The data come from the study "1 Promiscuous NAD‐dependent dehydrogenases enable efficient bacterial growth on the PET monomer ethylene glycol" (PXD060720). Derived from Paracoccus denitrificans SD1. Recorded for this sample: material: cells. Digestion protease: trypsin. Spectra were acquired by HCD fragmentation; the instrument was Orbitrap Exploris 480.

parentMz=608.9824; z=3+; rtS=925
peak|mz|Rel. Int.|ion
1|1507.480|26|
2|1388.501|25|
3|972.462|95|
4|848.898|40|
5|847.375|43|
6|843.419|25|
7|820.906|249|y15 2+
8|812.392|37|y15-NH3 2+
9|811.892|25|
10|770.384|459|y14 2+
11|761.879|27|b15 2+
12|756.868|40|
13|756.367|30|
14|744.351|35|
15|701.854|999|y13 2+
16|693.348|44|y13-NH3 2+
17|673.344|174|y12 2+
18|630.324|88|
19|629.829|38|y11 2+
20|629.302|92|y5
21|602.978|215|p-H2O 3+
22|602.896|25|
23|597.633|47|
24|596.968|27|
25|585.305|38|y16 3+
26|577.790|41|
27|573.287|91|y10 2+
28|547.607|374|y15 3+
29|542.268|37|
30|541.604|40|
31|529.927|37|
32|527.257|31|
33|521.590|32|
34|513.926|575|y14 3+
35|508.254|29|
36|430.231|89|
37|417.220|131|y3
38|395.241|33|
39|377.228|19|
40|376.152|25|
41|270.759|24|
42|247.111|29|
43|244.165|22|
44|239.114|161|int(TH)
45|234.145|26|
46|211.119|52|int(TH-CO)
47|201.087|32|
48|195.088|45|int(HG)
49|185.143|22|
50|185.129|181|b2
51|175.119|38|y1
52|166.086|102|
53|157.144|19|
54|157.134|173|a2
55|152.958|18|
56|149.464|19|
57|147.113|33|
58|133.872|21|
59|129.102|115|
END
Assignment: ALTHGSIASTTRPDNQR, probability 0.99
Elemental formula: C74H125N27O27; Precursor error: +0.8 ppm; Matched intensity: 74%; Bonds covered: 11 of 16; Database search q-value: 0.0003; Precursor neutral mass: 1823.925 Da; Residues whose order the peaks leave open: A8-R12, P13-D14
Apparently also in the isolation window: VM(+15.99)EVANEPGEK (2+, m/z 609.79): y1 147.113 | b2 247.111 | b3 376.152 | y4 430.231 | y7 744.351 | y8 843.419 | y9 972.462